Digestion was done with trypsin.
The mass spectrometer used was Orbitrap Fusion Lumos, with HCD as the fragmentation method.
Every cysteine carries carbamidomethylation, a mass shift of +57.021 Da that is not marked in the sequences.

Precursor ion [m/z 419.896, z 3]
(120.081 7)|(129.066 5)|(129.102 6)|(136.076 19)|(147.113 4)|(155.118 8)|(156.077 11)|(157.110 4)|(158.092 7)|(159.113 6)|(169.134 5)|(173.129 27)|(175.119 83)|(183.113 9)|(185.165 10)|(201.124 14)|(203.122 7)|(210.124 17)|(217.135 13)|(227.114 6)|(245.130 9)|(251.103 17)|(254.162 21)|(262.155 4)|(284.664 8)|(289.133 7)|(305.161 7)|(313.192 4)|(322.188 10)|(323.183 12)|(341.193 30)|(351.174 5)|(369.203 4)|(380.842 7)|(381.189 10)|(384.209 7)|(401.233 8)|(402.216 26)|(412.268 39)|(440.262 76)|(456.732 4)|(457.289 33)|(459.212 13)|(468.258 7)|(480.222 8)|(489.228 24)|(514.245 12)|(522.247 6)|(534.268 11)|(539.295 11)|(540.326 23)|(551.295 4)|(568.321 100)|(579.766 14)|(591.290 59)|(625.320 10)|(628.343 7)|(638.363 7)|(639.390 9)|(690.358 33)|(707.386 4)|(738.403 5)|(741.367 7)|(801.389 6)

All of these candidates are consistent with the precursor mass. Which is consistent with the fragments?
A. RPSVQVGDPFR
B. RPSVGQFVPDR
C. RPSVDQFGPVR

Chosen: A (RPSVQVGDPFR). Ion matches (b and y): 11 for A, 5 for B and 5 for C.

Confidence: almost certain
Assignments: imm(F) = 120.081 | y1-H2O = 157.110 | y1-NH3 = 158.092 | y1 = 175.119 | y3²⁺ = 210.124 | PF-CO internal = 217.135 | PF internal = 245.130 | b2 = 254.162 | b5²⁺ = 284.664 | y2-NH3 = 305.161 | y2 = 322.188 | b3-H2O = 323.183 | b3 = 341.193 | y3-H2O = 401.233 | y3-NH3 = 402.216 | a4 = 412.268 | b4 = 440.262 | y4 = 534.268 | a5 = 540.326 | b5 = 568.321 | y5 = 591.290 | y6 = 690.358 | b7-NH3 = 707.386 | y7-NH3 = 801.389